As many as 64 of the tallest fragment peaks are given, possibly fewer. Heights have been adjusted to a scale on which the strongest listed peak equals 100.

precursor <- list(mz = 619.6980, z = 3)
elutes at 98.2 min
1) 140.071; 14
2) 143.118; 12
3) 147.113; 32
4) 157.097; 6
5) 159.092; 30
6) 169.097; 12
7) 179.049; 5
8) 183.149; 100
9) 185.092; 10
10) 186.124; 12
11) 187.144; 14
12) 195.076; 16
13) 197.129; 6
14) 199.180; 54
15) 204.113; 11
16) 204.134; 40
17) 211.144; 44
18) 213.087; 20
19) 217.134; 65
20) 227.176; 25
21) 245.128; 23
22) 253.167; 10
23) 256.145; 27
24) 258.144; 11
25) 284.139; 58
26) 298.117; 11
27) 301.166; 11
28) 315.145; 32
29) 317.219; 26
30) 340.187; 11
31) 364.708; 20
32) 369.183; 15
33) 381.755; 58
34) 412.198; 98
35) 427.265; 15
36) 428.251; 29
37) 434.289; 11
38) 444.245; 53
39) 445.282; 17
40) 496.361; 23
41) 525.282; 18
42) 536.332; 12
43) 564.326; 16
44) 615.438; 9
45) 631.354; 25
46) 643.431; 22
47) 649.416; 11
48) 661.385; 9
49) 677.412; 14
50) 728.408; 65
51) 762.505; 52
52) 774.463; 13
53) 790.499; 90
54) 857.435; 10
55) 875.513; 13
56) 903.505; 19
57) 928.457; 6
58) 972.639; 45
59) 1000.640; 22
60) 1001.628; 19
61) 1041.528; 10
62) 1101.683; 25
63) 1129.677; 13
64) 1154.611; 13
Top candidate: IIIRFFPLEPWQIGK, near certain, 99%
Mods: none | Formula: C93H141N21O19 | Calculated monoisotopic mass: 1856.0713 Da | Explained intensity: 51% | Protein: D-dopachrome decarboxylase (DDT, F6VPI8) | Location: 96-110 | Species: Equus caballus | Observed mass: 1856.072 Da
Annotated peaks:
1) 140.071; 14 <n/a>
2) 143.118; 12 <n/a>
3) 147.113; 32 <y(1)>
4) 157.097; 6 <n/a>
5) 159.092; 30 <imm. W>
6) 169.097; 12 <n/a>
7) 179.049; 5 <n/a>
8) 183.149; 100 <n/a>
9) 185.092; 10 <n/a>
10) 186.124; 12 <y(2)-H2O>
11) 187.144; 14 <n/a>
12) 195.076; 16 <n/a>
13) 197.129; 6 <n/a>
14) 199.180; 54 <a(2)>
15) 204.113; 11 <n/a>
16) 204.134; 40 <y(2)>
17) 211.144; 44 <n/a>
18) 213.087; 20 <n/a>
19) 217.134; 65 <n/a>
20) 227.176; 25 <b(2)>
21) 245.128; 23 <n/a>
22) 253.167; 10 <n/a>
23) 256.145; 27 <n/a>
24) 258.144; 11 <n/a>
25) 284.139; 58 <n/a>
26) 298.117; 11 <n/a>
27) 301.166; 11 <n/a>
28) 315.145; 32 <n/a>
29) 317.219; 26 <y(3)>
30) 340.187; 11 <internal-PLE>
31) 364.708; 20 <y(6)^2+>
32) 369.183; 15 <n/a>
33) 381.755; 58 <n/a>
34) 412.198; 98 <internal-PWQ>
35) 427.265; 15 <y(4)-H2O>
36) 428.251; 29 <y(4)-NH3>
37) 434.289; 11 <n/a>
38) 444.245; 53 <n/a>
39) 445.282; 17 <y(4)>
40) 496.361; 23 <b(4)>
41) 525.282; 18 <internal-PWQI>
42) 536.332; 12 <n/a>
43) 564.326; 16 <internal-IRFF>
44) 615.438; 9 <a(5)>
45) 631.354; 25 <y(5)>
46) 643.431; 22 <b(5)>
47) 649.416; 11 <n/a>
48) 661.385; 9 <n/a>
49) 677.412; 14 <n/a>
50) 728.408; 65 <y(6)>
51) 762.505; 52 <a(6)>
52) 774.463; 13 <n/a>
53) 790.499; 90 <b(6)>
54) 857.435; 10 <n/a>
55) 875.513; 13 <n/a>
56) 903.505; 19 <n/a>
57) 928.457; 6 <n/a>
58) 972.639; 45 <a(8)>
59) 1000.640; 22 <b(8)>
60) 1001.628; 19 <n/a>
61) 1041.528; 10 <n/a>
62) 1101.683; 25 <a(9)>
63) 1129.677; 13 <b(9)>
64) 1154.611; 13 <n/a>

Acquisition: Sample source (organism): Equus caballus. Enzymatic digestion was performed using trypsin. Fragmentation mode: HCD.